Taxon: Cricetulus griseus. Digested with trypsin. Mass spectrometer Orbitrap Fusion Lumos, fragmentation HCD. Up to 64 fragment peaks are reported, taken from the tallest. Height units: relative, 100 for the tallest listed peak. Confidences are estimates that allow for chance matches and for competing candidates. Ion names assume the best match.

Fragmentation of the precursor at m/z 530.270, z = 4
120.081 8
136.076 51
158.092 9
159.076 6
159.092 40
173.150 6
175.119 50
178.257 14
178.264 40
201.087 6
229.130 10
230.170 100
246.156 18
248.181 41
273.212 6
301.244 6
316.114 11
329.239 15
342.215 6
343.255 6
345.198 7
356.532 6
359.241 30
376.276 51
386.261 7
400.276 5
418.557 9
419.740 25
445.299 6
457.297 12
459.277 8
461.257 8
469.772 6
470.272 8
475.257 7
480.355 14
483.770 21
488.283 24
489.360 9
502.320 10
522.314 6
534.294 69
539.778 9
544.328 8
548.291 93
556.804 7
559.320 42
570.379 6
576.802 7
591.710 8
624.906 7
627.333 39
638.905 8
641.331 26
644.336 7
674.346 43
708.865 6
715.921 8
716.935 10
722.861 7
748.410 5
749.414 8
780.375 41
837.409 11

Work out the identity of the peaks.
y1 +R = 175.119, y2 +A = 246.156, y3 +I = 359.241, y4 +E = 488.283, y5 +A = 559.320, y6 +D = 674.346, y7 +Y = 837.409, b1 +[+229.1629]-V = 329.239, b5^2 = 419.740, b6^2 +Q = 483.770, b7^2 +E = 548.291, b8^2 +W = 641.331, b9^2 +Y = 722.861, b10^2 +D = 780.375, y1-NH3 = 158.092, y2-NH3 = 229.130, y3-NH3 = 342.215, y4-H2O = 470.272, b6-NH3^2 = 475.257, b7-NH3^2 = 539.778, a1 = 301.244, int. AE = 201.087, int. DAE = 316.114, Imm-Y = 136.076, Imm-W = 159.092, tag ion = 230.170

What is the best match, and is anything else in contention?
1. [+229.1629]-VTHRDQEWYDAEIAR (confident)

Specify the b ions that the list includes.
b1, b5, b6, b7, b8, b9 and b10.